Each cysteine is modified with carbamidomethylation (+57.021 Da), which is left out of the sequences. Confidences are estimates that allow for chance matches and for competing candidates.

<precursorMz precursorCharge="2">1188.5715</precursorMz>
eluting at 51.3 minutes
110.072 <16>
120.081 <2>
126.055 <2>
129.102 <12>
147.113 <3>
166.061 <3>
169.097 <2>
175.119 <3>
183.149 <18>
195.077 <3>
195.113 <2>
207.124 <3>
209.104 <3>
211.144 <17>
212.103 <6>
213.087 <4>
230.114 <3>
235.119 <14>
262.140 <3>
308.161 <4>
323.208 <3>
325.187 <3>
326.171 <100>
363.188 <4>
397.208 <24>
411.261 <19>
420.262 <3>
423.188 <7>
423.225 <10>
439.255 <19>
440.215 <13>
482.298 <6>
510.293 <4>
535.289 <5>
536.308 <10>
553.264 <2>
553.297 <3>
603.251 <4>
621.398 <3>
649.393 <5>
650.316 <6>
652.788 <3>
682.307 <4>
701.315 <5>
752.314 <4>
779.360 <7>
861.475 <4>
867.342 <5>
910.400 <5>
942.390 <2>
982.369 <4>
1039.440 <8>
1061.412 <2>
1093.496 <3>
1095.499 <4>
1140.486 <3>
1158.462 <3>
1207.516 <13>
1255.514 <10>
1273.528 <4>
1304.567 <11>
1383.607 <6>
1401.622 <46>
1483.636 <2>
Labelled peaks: y1-18 = 129.102, y1 = 147.113, b2 = 212.103, y2 = 262.140, internal PPK = 323.208, b3 = 325.187, internal PLD = 326.171, y3 = 363.188, internal PPPK = 420.262, internal PIPD = 423.225, internal PLDI = 439.255, b4 = 440.215, b5-18 = 535.289, internal PLDIP = 536.308, internal PPKDD = 553.264, b5 = 553.297, internal PLDIPI = 649.393, internal PPPKDD = 650.316, y11^2+ = 652.788, internal PPKDDE = 682.307, y12^2+ = 701.315, y6 = 752.314, y7 = 867.342, y8 = 982.369, y10 = 1207.516, y11 = 1304.567, y12-18 = 1383.607, y12 = 1401.622
Putative peptide: [Carbamyl]-APLDIPIPDPPPKDDEMETDK
Estimated probability: 0.99
Competing matches: none
Modified residues: carbamylation on the N-terminus
Error: +3.4 ppm
Matched intensity: 58%
Bonds covered: 13 of 20
Species: Homo sapiens
Measured neutral mass: 2375.128 Da
Order not shown by the fragments: A1-P2, P6-D9, P12-K13, E16-E18

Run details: Biological source: Homo sapiens. Enzymatic digestion was performed using trypsin. The data were collected using HCD fragmentation.